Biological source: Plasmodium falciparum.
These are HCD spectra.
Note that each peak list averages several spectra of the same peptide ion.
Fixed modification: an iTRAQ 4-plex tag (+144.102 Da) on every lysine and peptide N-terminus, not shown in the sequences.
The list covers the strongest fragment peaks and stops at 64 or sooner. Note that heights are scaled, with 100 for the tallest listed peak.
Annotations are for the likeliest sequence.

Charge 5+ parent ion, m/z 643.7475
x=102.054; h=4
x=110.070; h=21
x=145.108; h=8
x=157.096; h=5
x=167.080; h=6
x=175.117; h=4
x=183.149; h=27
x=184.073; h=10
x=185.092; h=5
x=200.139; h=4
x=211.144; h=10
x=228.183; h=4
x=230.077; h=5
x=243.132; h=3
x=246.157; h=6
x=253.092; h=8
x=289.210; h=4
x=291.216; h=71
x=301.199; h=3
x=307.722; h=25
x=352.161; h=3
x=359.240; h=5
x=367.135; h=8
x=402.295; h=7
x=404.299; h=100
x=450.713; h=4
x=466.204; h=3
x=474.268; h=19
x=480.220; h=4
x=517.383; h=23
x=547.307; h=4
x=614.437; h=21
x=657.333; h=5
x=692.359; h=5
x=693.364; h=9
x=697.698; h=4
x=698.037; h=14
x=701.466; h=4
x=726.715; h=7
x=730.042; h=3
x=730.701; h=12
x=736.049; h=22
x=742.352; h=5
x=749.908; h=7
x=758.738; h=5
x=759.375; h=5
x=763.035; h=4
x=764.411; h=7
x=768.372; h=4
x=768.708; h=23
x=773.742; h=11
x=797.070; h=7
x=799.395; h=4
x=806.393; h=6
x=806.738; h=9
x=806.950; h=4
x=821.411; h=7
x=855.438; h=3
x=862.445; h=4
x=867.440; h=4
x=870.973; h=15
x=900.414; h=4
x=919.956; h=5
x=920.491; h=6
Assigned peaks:
- 291.216: y1 +K
- 404.299: y2 +I
- 517.383: y3 +I
- 614.437: y4 +P
- 307.722: y4^2
- 701.466: y5 +S
- 246.157: b1 +T
- 359.240: b2 +I
- 474.268: b3 +D
- 742.352: b10^2
- 855.438: b12^2 +II
- 919.956: b13^2 +E
- 692.359: b15^3 +VH
- 730.701: b16^3 +D
- 768.708: b17^3 +N
- 806.393: b18^3 +I
- 657.333: b5-98
- 900.414: b7-98
- 693.364: b10-98^2
- 749.908: b11-98^2
- 870.973: b13-98^2
- 157.096: internal PS-28
- 167.080: internal PS-18
- 183.149: internal IP-28
- 185.092: internal PS
- 211.144: internal IP
- 230.077: internal DN
- 243.132: internal IE
- 253.092: internal HD
- 352.161: internal VHD
- 367.135: internal HDN
- 466.204: internal VHDN
- 480.220: internal HDNI
- 102.054: imm E
- 110.070: imm H
- 145.108: whole tag
- 806.738: b18^3 13C
Interpretation: TIDNS[Phospho]NEVNKIIEVHDNIPSPIIK
Certainty: 0.99
Matched intensity: 75%
Order not fixed by the main ion series: N4-K10, V14-H15